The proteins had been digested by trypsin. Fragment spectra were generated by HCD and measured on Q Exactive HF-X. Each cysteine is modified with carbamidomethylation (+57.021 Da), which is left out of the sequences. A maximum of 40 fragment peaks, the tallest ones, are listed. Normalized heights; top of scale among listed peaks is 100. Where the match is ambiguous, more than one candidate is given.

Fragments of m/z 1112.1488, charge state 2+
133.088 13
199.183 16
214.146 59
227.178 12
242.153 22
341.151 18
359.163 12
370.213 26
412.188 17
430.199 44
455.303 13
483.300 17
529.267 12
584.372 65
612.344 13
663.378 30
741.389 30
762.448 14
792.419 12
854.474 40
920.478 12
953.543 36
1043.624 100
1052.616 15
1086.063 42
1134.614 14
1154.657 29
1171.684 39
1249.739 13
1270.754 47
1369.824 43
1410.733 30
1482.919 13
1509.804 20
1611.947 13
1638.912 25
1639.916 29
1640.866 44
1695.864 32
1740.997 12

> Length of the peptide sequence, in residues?
A total of 22 residues.

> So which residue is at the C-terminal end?
Lysine (K)

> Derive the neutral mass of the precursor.
By the relation M = (m/z − 1.00728) × 2, M is 2222.283 Da.

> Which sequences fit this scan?
AGLQIEEIVVQPLAVGSTALSK
Conf.: 0.99

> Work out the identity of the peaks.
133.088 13 unassigned
199.183 16 unassigned
214.146 59 unassigned
227.178 12 unassigned
242.153 22 b(3)
341.151 18 unassigned
359.163 12 unassigned
370.213 26 b(4)
412.188 17 unassigned
430.199 44 unassigned
455.303 13 a(5)
483.300 17 b(5)
529.267 12 unassigned
584.372 65 unassigned
612.344 13 b(6)
663.378 30 y(7)
741.389 30 b(7)
762.448 14 y(8)
792.419 12 unassigned
854.474 40 b(8)
920.478 12 unassigned
953.543 36 b(9)
1043.624 100 y(11)
1052.616 15 b(10)
1086.063 42 unassigned
1134.614 14 unassigned
1154.657 29 y(12)-NH3
1171.684 39 y(12)
1249.739 13 unassigned
1270.754 47 y(13)
1369.824 43 y(14)
1410.733 30 unassigned
1482.919 13 y(15)
1509.804 20 unassigned
1611.947 13 y(16)
1638.912 25 unassigned
1639.916 29 unassigned
1640.866 44 unassigned
1695.864 32 unassigned
1740.997 12 y(17)
Probable second peptide in the scan: DATAAVDAVFETIQSTLSAGEK, 2+, precursor 1112.56. Ions: b(4) 359.163, b(5) 430.199, b(6) 529.267, y(8) 792.419, y(9) 920.478, y(11) 1134.614, y(13) 1410.733, y(14) 1509.804, y(16) 1695.864